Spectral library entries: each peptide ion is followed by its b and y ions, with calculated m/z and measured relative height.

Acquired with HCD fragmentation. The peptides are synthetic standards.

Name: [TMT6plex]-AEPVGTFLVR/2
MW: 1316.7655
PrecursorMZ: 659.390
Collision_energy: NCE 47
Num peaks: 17
175.12 999 y1
274.19 100 y2
301.21 619 b1
387.27 80 y3
430.25 829 b2
527.30 200 b3
534.34 60 y4
626.37 180 b4
635.39 20 y5
683.39 230 b5
692.41 70 y6
784.44 220 b6
791.48 20 y7
888.53 250 y8
931.51 60 b7
1017.57 20 y9
1044.59 20 b8

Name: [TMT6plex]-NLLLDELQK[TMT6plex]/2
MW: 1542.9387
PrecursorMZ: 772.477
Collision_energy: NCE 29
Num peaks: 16
344.21 290 b1
376.28 430 y1
457.30 509 b2
504.33 240 y2
570.38 599 b3
617.42 310 y3
683.47 450 b4
746.46 929 y4
798.49 999 b5
861.49 440 y5
927.53 290 b6
974.57 539 y6
1040.62 210 b7
1087.66 370 y7
1168.68 200 b8
1200.74 250 y8

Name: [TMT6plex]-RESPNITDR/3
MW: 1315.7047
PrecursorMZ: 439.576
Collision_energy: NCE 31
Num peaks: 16
175.12 729 y1
193.64 80 b1++
258.16 150 b2++
290.15 90 y2
301.68 130 b3++
358.19 60 y6++
391.19 410 y3
407.22 430 b5++
463.77 190 b6++
504.28 270 y4
514.29 200 b7++
571.80 999 b8++
618.32 210 y5
715.37 320 y6
802.41 150 y7
813.44 170 b5

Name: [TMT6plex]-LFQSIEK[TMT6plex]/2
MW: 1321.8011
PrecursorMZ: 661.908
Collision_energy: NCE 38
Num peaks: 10
343.25 999 b1
376.28 629 y1
490.32 460 b2
505.32 440 y2
618.38 569 b3
705.43 799 y4
818.50 190 b5
833.49 230 y5
947.54 200 b6
980.56 490 y6

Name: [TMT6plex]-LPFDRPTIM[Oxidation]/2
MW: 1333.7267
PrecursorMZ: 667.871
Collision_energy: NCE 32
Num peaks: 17
166.05 80 y1
279.14 40 y2
343.25 999 b1
429.76 160 b5++
440.31 20 b2
477.24 70 y4
496.75 30 y8++
528.81 80 b7++
585.35 240 b8++
587.38 50 b3
633.34 180 y5
702.40 350 b4
748.37 10 y6
858.50 50 b5
895.43 30 y7
992.49 929 y8
1169.69 20 b8

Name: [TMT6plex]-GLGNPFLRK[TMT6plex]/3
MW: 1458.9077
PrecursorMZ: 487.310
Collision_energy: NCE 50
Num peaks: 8
287.19 350 b1
376.28 350 y1
400.28 270 b2
457.30 490 b3
571.34 999 b4
668.39 30 b5
815.46 30 b6
889.58 10 y5

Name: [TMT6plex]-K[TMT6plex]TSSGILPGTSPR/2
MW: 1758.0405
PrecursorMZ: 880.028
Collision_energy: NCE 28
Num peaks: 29
175.12 230 y1
272.17 280 y2
359.20 100 y3
516.83 290 b6++
517.27 30 y5
536.29 20 y11++
573.37 599 b7++
587.43 470 b1
614.33 579 y6
621.89 30 b8++
650.41 90 b9++
688.48 130 b2
700.93 160 b10++
727.41 220 y7
744.45 120 b11++
775.51 100 b3
840.49 80 y8
862.54 150 b4
897.52 140 y9
919.56 290 b5
984.55 140 y10
1032.65 699 b6
1071.58 250 y11
1145.73 999 b7
1172.63 579 y12
1242.78 20 b8
1299.80 70 b9
1400.85 90 b10
1487.88 110 b11

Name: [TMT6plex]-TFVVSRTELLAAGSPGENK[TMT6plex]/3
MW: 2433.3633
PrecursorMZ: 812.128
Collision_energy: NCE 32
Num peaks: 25
331.22 170 b1
376.28 440 y1
387.22 689 y5++
430.74 160 y6++
460.28 60 b6++
478.29 80 b2
490.32 300 y2
575.33 300 b8++
577.35 100 b3
631.87 150 b9++
676.38 200 y4
688.41 380 b10++
723.93 410 b11++
759.45 579 b12++
773.44 999 y5
787.96 380 b13++
831.47 819 b14++
860.47 160 y6
917.49 390 y7
929.52 70 y16++
973.03 100 b17++
979.05 90 y17++
988.53 220 y8
1052.58 110 y18++
1059.56 150 y9

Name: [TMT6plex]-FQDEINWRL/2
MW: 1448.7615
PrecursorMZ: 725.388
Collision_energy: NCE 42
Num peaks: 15
132.10 20 y1
288.20 120 y2
377.24 430 b1
474.28 120 y3
505.30 270 b2
588.33 270 y4
620.32 999 b3
659.84 60 b8++
701.41 180 y5
749.37 869 b4
830.45 390 y6
862.45 240 b5
945.48 80 y7
976.49 330 b6
1073.54 80 y8

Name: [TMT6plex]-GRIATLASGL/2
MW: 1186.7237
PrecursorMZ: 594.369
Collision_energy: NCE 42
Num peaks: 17
132.10 779 y1
189.12 999 y2
276.16 260 y3
287.19 40 b1
364.73 579 b5++
421.28 739 b6++
443.29 430 b2
456.80 719 b7++
500.31 380 b8++
528.82 270 b9++
556.38 30 b3
627.41 40 b4
728.46 190 b5
841.55 200 b6
912.58 140 b7
999.61 40 b8
1056.64 40 b9

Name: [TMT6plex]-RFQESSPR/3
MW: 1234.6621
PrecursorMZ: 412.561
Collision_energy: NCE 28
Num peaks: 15
175.12 240 y1
193.64 110 b1++
223.62 30 y4++
267.17 50 b2++
272.17 240 y2
331.20 50 b3++
359.20 250 y3
395.72 260 b4++
439.24 90 b5++
446.24 719 y4
482.76 999 b6++
531.28 130 b7++
533.34 190 b2
575.28 280 y5
703.34 60 y6

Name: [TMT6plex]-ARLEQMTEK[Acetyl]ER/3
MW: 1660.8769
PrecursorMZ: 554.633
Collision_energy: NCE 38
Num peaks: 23
175.12 999 y1
229.16 210 b2++
285.70 30 b3++
301.21 50 b1
304.16 90 y2
350.22 430 b4++
352.68 40 y5++
414.25 220 b5++
457.31 20 b2
474.27 350 y3
479.77 160 b6++
530.29 190 b7++
594.82 470 b8++
679.87 270 b9++
699.44 60 b4
704.36 490 y5
744.39 310 b10++
827.49 30 b5
835.40 230 y6
958.53 10 b6
963.46 120 y7
1092.50 40 y8
1188.62 50 b8

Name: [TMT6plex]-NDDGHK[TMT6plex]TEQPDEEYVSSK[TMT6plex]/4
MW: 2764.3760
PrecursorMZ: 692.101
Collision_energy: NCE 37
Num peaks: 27
375.87 23 b6+++
376.28 395 y1
384.68 23 b5++
409.56 46 b7+++
452.57 93 b8+++
459.24 116 b2
463.31 395 y2
495.26 209 b9+++
527.61 23 b10+++
550.34 999 y3
563.31 139 b6++
565.95 209 b11+++
574.27 139 b3
608.96 116 b12+++
613.83 70 b7++
631.29 23 b4
649.41 302 y4
651.98 186 b13+++
678.35 279 b8++
742.38 558 b9++
797.38 163 b17+++
812.47 116 y5
848.42 186 b11++
912.94 116 b12++
977.46 395 b13++
1058.99 46 b14++
1070.56 70 y7